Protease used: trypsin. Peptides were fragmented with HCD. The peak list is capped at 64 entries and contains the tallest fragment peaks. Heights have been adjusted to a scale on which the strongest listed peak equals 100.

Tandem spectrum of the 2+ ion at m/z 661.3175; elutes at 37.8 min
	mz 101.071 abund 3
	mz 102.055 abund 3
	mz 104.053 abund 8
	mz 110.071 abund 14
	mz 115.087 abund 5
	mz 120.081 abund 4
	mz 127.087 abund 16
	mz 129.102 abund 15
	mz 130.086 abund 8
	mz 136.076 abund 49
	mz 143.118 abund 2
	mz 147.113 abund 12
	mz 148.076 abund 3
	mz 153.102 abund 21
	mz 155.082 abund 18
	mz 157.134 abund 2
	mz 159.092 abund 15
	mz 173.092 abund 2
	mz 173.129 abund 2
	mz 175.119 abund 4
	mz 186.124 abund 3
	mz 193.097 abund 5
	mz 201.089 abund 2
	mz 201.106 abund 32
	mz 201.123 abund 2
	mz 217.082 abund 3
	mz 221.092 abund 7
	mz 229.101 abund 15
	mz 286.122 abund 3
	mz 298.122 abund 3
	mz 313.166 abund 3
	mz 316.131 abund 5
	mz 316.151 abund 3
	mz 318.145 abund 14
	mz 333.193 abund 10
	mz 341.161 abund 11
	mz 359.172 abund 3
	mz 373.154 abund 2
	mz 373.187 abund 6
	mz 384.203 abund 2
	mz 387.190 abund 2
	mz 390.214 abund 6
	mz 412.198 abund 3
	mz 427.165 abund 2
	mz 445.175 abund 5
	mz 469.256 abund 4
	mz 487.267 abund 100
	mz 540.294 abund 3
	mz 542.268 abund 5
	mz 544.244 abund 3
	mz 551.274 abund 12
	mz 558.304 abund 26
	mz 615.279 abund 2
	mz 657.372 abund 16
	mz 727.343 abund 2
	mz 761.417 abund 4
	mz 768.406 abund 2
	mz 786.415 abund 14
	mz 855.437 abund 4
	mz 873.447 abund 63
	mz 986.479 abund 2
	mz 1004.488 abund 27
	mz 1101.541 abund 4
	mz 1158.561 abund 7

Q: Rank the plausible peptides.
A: YGPMSEVAPGWK - very strong

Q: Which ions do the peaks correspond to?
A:
y(1): 147.113
y(2): 333.193
y(3): 390.214
y(4): 487.267
y(5): 558.304
y(6): 657.372
y(7): 786.415
y(8): 873.447
y(9): 1004.488
y(10): 1101.541
y(10)^2: 551.274
y(11): 1158.561
b(2): 221.092
b(3): 318.145
y(1)-H2O: 129.102
y(1)-NH3: 130.086
y(3)-NH3: 373.187
y(4)-H2O: 469.256
y(7)-H2O: 768.406
y(8)-H2O: 855.437
y(9)-H2O: 986.479
y(10)-H2O^2: 542.268
a(2): 193.097
internal-GP-CO: 127.087
internal-GP: 155.082
internal-PM-CO: 201.106
internal-SE: 217.082
internal-PM: 229.101
internal-GPM: 286.122
internal-PMS-H2O: 298.122
internal-PMS: 316.131
internal-SEV: 316.151
internal-PGW: 341.161
internal-GPMS: 373.154
internal-SEVA: 387.190
internal-APGW: 412.198
internal-PMSE: 445.175
internal-PMSEV: 544.244
internal-PMSEVA: 615.279
immonium E: 102.055
immonium M: 104.053
immonium Y: 136.076
immonium W: 159.092

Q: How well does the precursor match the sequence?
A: The calculated m/z is 661.3159, so the error is +2.4 ppm.

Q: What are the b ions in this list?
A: b2 and b3.

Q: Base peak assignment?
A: m/z 487.267 is due to y(4), that is, the last 4 residues (PGWK), charge 1+.

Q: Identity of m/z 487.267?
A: m/z 487.267 corresponds to y(4), i.e. the last 4 residues (PGWK), charge 1+.